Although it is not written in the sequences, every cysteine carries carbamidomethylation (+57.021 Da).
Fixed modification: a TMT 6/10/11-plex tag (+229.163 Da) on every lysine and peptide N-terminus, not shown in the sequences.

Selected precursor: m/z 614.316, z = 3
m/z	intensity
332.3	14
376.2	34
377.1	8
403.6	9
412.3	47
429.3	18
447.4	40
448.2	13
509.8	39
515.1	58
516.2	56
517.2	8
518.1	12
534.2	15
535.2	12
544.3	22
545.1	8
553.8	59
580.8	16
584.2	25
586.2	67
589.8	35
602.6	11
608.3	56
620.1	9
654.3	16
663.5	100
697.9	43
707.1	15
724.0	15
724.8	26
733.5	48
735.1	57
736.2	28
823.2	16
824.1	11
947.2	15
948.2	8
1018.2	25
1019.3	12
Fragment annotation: 332.3 -> y4++; 376.2 -> y1; 377.1 -> y1 isotope; 412.3 -> y5++; 447.4 -> y2 or y6++; 509.8 -> b7++; 553.8 -> y8++; 580.8 -> b8-H2O++; 589.8 -> b8++; 608.3 -> p-H2O+++; 620.1 -> b3; 654.3 -> b9-H2O++; 663.5 -> b9++ or y4; 697.9 -> b10++; 707.1 -> a4; 724.8 -> y11++; 733.5 -> b11++; 735.1 -> b4; 736.2 -> b4 isotope; 823.2 -> y5; 947.2 -> b6; 948.2 -> b6 isotope; 1018.2 -> b7; 1019.3 -> b7 isotope
Candidate: YQVDPDACFS[Dehydrated]AK - 0.75
Precursor neutral mass: 1839.926 Da

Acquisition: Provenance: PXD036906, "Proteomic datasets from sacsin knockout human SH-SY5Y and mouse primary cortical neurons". The specimen is from Mus musculus. The peptides result from digestion with trypsin. The fragments were produced by CID. MS2 resolution: low (0.5 m/z tolerance).